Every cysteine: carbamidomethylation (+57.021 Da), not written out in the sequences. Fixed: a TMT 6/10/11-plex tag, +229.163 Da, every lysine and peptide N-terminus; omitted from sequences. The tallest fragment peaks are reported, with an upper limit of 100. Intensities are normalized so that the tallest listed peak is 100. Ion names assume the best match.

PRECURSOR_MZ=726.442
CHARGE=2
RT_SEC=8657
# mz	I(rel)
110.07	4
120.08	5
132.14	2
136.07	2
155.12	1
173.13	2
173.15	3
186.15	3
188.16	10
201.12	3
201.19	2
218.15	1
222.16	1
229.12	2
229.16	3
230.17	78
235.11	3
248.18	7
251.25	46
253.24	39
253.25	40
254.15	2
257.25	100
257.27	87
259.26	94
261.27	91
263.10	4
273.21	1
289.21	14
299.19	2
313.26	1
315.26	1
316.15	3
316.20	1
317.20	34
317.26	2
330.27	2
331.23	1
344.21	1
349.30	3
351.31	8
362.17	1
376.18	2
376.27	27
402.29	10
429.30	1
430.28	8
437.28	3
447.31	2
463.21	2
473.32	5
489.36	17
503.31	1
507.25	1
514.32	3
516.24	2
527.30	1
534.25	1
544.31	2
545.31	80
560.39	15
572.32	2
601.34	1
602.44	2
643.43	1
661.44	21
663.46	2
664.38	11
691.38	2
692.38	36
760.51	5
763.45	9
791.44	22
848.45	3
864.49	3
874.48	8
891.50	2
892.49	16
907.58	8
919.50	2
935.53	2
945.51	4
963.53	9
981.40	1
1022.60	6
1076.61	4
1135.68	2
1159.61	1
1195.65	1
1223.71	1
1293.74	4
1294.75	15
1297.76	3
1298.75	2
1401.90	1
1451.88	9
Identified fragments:
- y1, 376.27
- y2, 489.36
- y3, 560.39
- y4, 661.44
- y5, 760.51
- y6, 907.58
- y7, 1022.60
- y8, 1135.68
- b1, 317.20
- b2, 430.28
- b3, 545.31
- b4, 692.38
- b5, 791.44
- b6, 892.49
- b7, 963.53
- b8, 1076.61
- y4-H2O, 643.43
- b3-H2O, 527.30
- b6-H2O, 874.48
- b7-H2O, 945.51
- a1, 289.21
- a2, 402.29
- a4, 664.38
- a5, 763.45
- a6, 864.49
- a7, 935.53
- parent, 1451.88
- DFV internal, 362.17
- IDF internal, 376.18
- DFVT internal, 463.21
- F immonium, 120.08
- tag ion, 230.17
Putative IDs:
  SIDFVTALK 99%
Modified residues: only the fixed ones | Elemental formula: C62[13C]8H116N12[15N]2O18 | Calculated mass: 1450.8801 Da | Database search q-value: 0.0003 | From protein: Uncharacterized protein (MGAL_10B092382B, A0A8B6HP92) | Residues: 901-909 | Species: Mytilus galloprovincialis | Neutral mass: 1450.869 Da | Residues the ladder does not order: none

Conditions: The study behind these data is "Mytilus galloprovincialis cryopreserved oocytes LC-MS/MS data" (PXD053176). The sample originates from Mytilus galloprovincialis. The sample: material: oocytes; multiplexed conditions: seawater control, DMSO 1.5 M, ethylene glycol 1.5 M, each cryoprotectant with flash freezing or monitored slow freezing; fraction: 7. Digest: trypsin. MS instrument: LTQ Orbitrap Elite.